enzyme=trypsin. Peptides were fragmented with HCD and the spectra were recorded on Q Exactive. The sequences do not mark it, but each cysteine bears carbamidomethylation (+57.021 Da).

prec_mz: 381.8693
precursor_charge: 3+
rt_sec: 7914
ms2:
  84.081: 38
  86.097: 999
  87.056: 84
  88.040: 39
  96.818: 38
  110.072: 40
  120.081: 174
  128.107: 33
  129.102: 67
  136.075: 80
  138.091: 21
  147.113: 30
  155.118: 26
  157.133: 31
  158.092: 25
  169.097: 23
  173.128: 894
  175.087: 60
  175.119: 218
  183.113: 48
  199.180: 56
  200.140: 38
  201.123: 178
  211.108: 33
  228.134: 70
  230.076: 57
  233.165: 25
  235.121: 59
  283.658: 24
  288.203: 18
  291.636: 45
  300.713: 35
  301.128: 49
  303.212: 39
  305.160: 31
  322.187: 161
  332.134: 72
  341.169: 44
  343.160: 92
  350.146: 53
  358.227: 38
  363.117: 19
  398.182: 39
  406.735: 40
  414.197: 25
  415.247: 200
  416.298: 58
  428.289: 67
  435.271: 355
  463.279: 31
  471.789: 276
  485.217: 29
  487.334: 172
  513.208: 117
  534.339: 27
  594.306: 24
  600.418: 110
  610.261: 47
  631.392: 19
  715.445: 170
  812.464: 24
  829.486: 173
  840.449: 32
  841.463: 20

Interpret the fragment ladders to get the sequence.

Charge 3+ and m/z 381.8693 put the neutral mass of the precursor at 1142.586 Da.

In the y series, reading runs from the C-terminus and begins at water plus a proton (19.018):
y1 175.119: +156.101 = R
y2 322.187: +147.068 = F
y3 435.271: +113.084 = L/I
y4 534.339: +99.068 = V
y5 631.392: +97.053 = P
Last y ion to whole peptide (MH+): 512.20 = an unread stretch

b series read N-terminus first; origin at a proton (1.007):
b? 350.146: +349.139 = possibly W + Y
b? 513.208: +163.062 = Y
b? 610.261: +97.053 = P

What the steps support is (349.139 Da)YPVLFR; they leave the rest open. L stands for leucine or isoleucine, which have the same mass.

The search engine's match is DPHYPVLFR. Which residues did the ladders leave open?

DPH accounts for the 349.139 gap (calc. 349.139).
Its calculated mass is 1142.587 Da, and the precursor gives 1142.586.

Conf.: 0.99
Assigned peaks: 86.10 [imm(L/I)], 88.04 [a1], 110.07 [imm(H)], 120.08 [imm(F)], 136.08 [imm(Y)], 158.09 [y1-NH3], 175.12 [y1], 305.16 [y2-NH3], 322.19 [y2], 332.13 [b3-H2O], 350.15 [b3], 398.18 [int(PHY)], 435.27 [y3], 485.22 [a4], 513.21 [b4], 534.34 [y4], 594.31 [int(PHYPV)], 610.26 [b5], 631.39 [y5]